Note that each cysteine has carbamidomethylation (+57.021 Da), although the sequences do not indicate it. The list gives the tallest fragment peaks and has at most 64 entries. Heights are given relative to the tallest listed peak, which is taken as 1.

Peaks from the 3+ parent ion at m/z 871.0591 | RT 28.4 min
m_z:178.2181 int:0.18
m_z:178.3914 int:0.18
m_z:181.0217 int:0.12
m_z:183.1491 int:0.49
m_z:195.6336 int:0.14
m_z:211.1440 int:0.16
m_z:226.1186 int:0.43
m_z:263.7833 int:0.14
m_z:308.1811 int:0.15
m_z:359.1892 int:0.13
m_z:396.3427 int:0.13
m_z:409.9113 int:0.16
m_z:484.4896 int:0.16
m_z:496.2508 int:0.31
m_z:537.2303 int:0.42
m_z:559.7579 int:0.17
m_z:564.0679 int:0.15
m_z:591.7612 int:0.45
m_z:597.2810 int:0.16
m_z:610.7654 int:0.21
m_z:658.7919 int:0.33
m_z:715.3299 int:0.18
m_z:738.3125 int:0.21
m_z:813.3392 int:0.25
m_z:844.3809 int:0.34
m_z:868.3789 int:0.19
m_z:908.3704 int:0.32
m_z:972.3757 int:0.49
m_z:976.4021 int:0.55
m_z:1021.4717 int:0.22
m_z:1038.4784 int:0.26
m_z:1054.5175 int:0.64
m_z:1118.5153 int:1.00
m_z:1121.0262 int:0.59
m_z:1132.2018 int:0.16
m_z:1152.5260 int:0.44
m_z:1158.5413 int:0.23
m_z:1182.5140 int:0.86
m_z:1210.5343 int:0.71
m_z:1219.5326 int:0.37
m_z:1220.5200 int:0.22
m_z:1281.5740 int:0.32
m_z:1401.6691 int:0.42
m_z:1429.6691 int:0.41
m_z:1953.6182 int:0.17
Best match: DKPDEERGEYPIPISM[Oxidation]TEEM[Oxidation]GR (0.60)
Measured neutral mass: 2610.155 Da
Ion assignments: y10-CH4SO at 1118.5153, y10 at 1182.5140, b21-NH3 2+ at 1210.5343, y8 at 972.3757, y10 2+ at 591.7612, b2-H2O at 226.1186, a12 at 1401.6691, b12 at 1429.6691, b10 at 1219.5326, b11 2+ at 658.7919, y6 at 738.3125, b12 2+ at 715.3299, y10-CH4SO 2+ at 559.7579

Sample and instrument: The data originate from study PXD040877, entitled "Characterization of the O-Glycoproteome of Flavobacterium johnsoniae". Sample species: Flavobacterium johnsoniae UW101. Experimental condition: strain: UW101; extract: SDS-PAGE gel bands, trypsin digest. Proteins were subjected to digestion with trypsin. MS used: Orbitrap Fusion Lumos.